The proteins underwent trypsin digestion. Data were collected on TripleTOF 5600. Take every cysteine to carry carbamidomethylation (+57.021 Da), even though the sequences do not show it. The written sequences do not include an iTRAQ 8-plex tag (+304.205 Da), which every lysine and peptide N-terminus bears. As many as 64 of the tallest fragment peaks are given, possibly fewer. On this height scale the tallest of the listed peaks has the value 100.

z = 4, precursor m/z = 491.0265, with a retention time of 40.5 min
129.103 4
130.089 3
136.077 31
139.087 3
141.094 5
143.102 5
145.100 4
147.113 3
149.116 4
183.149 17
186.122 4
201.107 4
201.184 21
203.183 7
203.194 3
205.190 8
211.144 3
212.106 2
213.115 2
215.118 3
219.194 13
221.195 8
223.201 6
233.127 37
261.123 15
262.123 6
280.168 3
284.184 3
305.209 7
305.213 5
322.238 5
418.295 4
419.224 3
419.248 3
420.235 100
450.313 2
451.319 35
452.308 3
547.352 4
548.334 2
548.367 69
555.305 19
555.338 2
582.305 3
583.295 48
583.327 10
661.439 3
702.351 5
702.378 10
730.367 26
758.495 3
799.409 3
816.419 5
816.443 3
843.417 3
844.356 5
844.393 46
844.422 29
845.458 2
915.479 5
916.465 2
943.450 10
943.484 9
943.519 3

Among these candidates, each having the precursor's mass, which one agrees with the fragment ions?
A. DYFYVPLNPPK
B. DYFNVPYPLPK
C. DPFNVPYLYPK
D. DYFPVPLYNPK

B.

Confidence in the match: 99%
Marked peaks: imm(Y) 136.077, internal PL-CO 183.149, internal PL 211.144, internal PY-CO 233.127, internal PY 261.123, tag ion 305.209, b1 420.235, y1 451.319, y2 548.367, a2 555.305, b2 583.295, y3 661.439, a3 702.378, b3 730.367, y4 758.495, a4 816.419, b4 844.422, a5 915.479, b5 943.484